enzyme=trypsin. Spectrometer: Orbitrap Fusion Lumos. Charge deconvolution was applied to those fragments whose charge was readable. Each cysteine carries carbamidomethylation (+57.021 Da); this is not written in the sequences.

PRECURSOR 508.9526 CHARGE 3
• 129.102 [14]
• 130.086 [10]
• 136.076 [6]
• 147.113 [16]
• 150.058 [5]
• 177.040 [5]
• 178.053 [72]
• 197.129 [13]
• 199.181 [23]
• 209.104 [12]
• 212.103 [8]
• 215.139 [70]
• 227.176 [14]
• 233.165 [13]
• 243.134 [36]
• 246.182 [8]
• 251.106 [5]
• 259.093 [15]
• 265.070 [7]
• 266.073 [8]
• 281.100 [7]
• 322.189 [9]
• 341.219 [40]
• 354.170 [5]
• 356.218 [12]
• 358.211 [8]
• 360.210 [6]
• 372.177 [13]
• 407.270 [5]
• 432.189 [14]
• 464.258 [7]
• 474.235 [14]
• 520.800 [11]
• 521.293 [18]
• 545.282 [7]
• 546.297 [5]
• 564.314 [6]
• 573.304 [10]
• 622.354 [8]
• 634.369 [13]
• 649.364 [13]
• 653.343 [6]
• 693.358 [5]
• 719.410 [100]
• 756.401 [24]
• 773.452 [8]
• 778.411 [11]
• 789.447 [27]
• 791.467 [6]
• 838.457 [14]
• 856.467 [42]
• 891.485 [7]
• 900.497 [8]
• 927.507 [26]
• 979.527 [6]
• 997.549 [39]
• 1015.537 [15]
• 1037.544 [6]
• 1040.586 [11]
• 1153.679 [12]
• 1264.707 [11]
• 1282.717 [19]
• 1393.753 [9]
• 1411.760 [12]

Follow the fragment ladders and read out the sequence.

The precursor m/z of 508.9526 at charge 3+ translates to a neutral mass of 1523.836 Da.

y series (read from the C-terminus; start 19.018, water plus a proton):
y1 147.113: +128.095 = K
y2 246.182: +99.069 = V
y? 622.354: +376.172 = an unread stretch
y? 719.410: +97.056 = P
y? 856.467: +137.057 = H
y? 927.507: +71.040 = A
y? 1040.586: +113.079 = L/I
y? 1153.679: +113.093 = L/I
y? 1282.717: +129.038 = E
y? 1411.760: +129.043 = E
Remaining mass between the last y ion and MH+: 113.08 = L/I

Starting from a proton (1.007), the b series reads from the N-terminus:
b2 243.134: +242.127 = a gap that could be E + L/I, or K + N
b3 372.177: +129.043 = E

Together the steps give LEELLAHP[gap 376.172]VK, with each open stretch written as its mass. Leu and Ile weigh the same, so both are written L.

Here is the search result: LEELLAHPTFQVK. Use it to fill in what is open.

376.172 Da is TFQ, whose residues add up to 376.175.
The whole peptide comes to 1523.835 Da, against 1523.836 measured.

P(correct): 0.99
Ions assigned:
- y6, 719.41
- a2, 215.14
- y7, 856.47
- b2, 243.13
- y8, 927.51
- internal-LL-CO, 199.18
- y11, 1282.72
- y1, 147.11
- internal-EE, 259.09
- internal-LL, 227.18
- internal-PTFQ, 474.24
- y7-H2O, 838.46
- y1-H2O, 129.10
- b3, 372.18
- internal-ELL, 356.22
- y12, 1411.76
- y10, 1153.68
- internal-AH, 209.10
- y9, 1040.59
- y9++, 520.80
- y11-H2O, 1264.71
- internal-PTFQV, 573.30
- y1-NH3, 130.09
- y12-H2O, 1393.75
- internal-LAH, 322.19
- y2, 246.18
- y5, 622.35
- y8++, 464.26
- y6++, 360.21
- b3-H2O, 354.17